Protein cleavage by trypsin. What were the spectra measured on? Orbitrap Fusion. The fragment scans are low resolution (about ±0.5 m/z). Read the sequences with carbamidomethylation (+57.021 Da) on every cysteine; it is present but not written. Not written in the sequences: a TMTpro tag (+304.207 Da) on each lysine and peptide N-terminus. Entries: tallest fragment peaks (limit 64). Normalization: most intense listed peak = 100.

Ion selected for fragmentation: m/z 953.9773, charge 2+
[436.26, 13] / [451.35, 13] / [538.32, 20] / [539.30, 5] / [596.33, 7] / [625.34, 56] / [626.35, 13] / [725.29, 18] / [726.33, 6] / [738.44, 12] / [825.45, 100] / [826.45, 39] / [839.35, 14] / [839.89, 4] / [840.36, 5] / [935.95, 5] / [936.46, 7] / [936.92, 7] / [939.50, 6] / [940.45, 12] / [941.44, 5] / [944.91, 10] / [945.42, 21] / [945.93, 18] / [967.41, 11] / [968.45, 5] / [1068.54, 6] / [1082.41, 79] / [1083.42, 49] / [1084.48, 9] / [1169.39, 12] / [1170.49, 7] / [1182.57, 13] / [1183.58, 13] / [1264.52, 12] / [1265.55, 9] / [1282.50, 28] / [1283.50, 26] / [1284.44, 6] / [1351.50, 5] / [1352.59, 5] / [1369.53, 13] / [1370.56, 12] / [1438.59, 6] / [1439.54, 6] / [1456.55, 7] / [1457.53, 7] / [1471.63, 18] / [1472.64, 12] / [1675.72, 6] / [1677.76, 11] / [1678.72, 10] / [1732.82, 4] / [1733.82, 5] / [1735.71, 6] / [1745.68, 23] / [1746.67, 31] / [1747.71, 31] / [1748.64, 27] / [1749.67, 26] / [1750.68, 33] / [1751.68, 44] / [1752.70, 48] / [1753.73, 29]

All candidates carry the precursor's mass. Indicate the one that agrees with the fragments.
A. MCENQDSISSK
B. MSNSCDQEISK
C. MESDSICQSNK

A, that is, MCENQDSISSK. Matching b and y ions: 19 for A, 7 for B and 6 for C.

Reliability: confident
What each peak is: 436.26 -> b1; 451.35 -> y1; 538.32 -> y2; 539.30 -> y2 isotope; 596.33 -> b2; 625.34 -> y3; 626.35 -> y3 isotope; 725.29 -> b3; 726.33 -> b3 isotope; 738.44 -> y4; 825.45 -> y5; 826.45 -> y5 isotope; 839.35 -> b4; 940.45 -> y6; 941.44 -> y6 isotope; 944.91 -> precursor-H2O^2; 945.93 -> precursor-NH3^2; 967.41 -> b5; 968.45 -> b5 isotope; 1068.54 -> y7; 1082.41 -> b6; 1083.42 -> b6 isotope; 1169.39 -> b7; 1170.49 -> b7 isotope; 1182.57 -> y8; 1264.52 -> b8-H2O; 1265.55 -> b8-H2O isotope; 1282.50 -> b8; 1283.50 -> b8 isotope; 1351.50 -> b9-H2O; 1352.59 -> b9-NH3; 1369.53 -> b9; 1370.56 -> b9 isotope; 1438.59 -> b10-H2O; 1439.54 -> b10-NH3; 1456.55 -> b10; 1457.53 -> b10 isotope; 1471.63 -> y10; 1472.64 -> y10 isotope